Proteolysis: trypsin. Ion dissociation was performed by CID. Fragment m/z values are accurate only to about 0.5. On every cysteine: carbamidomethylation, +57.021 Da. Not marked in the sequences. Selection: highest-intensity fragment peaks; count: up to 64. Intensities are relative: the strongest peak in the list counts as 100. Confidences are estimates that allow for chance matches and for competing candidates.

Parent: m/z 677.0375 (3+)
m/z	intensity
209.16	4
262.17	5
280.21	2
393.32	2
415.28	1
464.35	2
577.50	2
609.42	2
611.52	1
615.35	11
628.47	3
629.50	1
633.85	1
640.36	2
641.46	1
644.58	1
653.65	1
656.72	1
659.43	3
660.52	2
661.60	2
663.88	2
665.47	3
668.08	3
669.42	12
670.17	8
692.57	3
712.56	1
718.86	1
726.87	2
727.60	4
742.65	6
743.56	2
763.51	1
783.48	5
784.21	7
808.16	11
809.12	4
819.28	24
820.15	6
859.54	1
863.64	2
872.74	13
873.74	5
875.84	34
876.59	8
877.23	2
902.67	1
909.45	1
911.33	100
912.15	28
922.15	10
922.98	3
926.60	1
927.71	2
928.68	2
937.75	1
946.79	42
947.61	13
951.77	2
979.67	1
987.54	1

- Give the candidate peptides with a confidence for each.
  HAALALDAYVQFTSPIRR
Certainty: 99%

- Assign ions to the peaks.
  y5 628.47
y11^2 669.42
y13^2 783.48
y14^2 819.28
y15^2 875.84
y16^2 911.33
y17^2 946.79
b2 209.16
b4 393.32
b5 464.35
b3-H2O 262.17
y5 isotope 629.50